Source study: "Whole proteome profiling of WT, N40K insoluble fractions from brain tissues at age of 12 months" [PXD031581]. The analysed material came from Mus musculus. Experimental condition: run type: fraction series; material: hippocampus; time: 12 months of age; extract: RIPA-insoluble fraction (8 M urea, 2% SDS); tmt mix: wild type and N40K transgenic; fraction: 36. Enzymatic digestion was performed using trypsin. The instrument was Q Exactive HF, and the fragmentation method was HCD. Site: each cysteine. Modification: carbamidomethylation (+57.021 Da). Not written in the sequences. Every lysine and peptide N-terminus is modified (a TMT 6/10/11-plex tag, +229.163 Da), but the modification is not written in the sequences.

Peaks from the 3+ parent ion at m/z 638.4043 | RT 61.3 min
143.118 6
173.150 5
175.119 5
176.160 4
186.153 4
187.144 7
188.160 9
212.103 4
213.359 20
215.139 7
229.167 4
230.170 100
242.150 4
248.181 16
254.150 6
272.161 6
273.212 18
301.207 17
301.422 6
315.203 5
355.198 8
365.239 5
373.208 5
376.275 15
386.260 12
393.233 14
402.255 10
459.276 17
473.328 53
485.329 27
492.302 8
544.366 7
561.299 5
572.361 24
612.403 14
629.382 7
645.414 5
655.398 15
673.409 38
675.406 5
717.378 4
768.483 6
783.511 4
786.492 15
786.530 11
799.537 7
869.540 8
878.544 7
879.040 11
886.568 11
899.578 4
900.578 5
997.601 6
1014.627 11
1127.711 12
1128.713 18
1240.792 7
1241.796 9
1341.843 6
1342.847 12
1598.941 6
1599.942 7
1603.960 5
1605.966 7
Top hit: ATGLTILQSGIRPK (99%)
Modifications: only the fixed ones | Elemental formula: C80[13C]8H155N21[15N]2O23 | Mass error: +1.9 ppm | Intensity explained: 63%
Interpreted peaks:
143.118 6 ?
173.150 5 ?
175.119 5 ?
176.160 4 ?
186.153 4 ?
187.144 7 internal-LT-28
188.160 9 ?
212.103 4 ?
213.359 20 ?
215.139 7 internal-LT
229.167 4 ?
230.170 100 whole tag
242.150 4 internal-LQ
248.181 16 ?
254.150 6 internal-TGL-18
272.161 6 internal-TGL
273.212 18 a1
301.207 17 b1
301.422 6 ?
315.203 5 ?
355.198 8 ?
365.239 5 ?
373.208 5 internal-TGLT
376.275 15 y1
386.260 12 ?
393.233 14 ?
402.255 10 b2
459.276 17 b3
473.328 53 y2
485.329 27 ?
492.302 8 ?
544.366 7 a4
561.299 5 ?
572.361 24 b4
612.403 14 y3-17
629.382 7 ?
645.414 5 a5
655.398 15 b5-18
673.409 38 b5
675.406 5 ?
717.378 4 ?
768.483 6 b6-18
783.511 4 ?
786.492 15 b6
786.530 11 ?
799.537 7 y5
869.540 8 y6-17
878.544 7 ?
879.040 11 ?
886.568 11 y6
899.578 4 b7
900.578 5 ?
997.601 6 y7-17
1014.627 11 y7
1127.711 12 y8
1128.713 18 ?
1240.792 7 y9
1241.796 9 y9+i
1341.843 6 y10
1342.847 12 ?
1598.941 6 ?
1599.942 7 ?
1603.960 5 ?
1605.966 7 ?